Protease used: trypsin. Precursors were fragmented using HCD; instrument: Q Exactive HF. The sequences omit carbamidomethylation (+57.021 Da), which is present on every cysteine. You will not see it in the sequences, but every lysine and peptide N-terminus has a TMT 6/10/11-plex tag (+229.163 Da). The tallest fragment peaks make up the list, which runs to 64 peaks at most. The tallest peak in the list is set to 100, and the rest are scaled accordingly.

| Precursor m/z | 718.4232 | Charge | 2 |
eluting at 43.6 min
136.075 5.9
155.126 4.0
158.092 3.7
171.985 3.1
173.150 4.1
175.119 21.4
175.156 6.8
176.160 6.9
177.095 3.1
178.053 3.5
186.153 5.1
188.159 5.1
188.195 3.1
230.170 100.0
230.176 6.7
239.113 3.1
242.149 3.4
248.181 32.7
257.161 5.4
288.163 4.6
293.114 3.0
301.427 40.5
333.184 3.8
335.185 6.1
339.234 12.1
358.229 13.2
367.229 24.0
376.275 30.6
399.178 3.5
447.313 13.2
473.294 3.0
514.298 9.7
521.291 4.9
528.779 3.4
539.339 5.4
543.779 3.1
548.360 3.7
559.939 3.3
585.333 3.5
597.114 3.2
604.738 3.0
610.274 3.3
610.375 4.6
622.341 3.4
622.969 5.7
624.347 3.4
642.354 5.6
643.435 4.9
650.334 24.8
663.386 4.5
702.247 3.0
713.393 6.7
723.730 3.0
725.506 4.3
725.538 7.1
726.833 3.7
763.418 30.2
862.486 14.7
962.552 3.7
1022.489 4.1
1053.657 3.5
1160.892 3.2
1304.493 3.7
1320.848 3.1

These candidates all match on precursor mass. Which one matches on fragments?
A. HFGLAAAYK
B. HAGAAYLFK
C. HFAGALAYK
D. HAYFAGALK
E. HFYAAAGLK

HFAGALAYK, candidate C. How many b and y ions match? 5 for A, 2 for B, 8 for C, 2 for D and 3 for E.

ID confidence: 90%
Marked peaks:
136.075: imm(Y)
230.170: intact tag
339.234: a1
367.229: b1
376.275: y1
514.298: b2
539.339: y2
585.333: b3
610.375: y3
624.347: b4-18
642.354: b4
713.393: b5